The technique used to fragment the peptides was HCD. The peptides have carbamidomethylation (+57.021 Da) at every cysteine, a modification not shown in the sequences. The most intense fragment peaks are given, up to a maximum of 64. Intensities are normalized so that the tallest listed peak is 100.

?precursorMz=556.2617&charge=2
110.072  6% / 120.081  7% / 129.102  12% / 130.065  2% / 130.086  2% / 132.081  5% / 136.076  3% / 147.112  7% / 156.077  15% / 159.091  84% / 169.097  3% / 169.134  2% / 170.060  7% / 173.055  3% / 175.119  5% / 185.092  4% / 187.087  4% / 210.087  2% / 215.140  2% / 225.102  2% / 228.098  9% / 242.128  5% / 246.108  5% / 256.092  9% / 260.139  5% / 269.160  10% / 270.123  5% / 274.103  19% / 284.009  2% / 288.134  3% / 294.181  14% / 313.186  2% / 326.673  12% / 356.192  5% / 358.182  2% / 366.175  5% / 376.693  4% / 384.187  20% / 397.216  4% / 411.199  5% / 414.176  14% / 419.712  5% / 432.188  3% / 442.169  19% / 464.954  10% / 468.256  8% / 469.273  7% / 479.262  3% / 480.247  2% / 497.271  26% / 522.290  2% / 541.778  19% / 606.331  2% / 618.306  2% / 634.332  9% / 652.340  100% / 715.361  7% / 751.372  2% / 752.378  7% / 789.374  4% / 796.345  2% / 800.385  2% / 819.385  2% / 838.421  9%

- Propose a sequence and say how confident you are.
  #1 DGTWPSAQLH - 99%

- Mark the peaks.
  156.077  y1
269.160  y2
397.216  y3
468.256  y4
652.340  y6
326.673  y6²⁺
838.421  y7
419.712  y7²⁺
173.055  b2
274.103  b3
634.332  y6-H2O
411.199  y7-NH3²⁺
256.092  b3-H2O
442.169  b4-H2O
246.108  a3
185.092  int. PS
260.139  int. TW-CO
270.123  int. TW-H2O
288.134  int. TW
313.186  int. AQL
384.187  int. PSAQ
497.271  int. PSAQL
110.072  H immonium
159.091  W immonium

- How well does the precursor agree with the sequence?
  The m/z calculates to 556.2620, so the error is -0.5 ppm.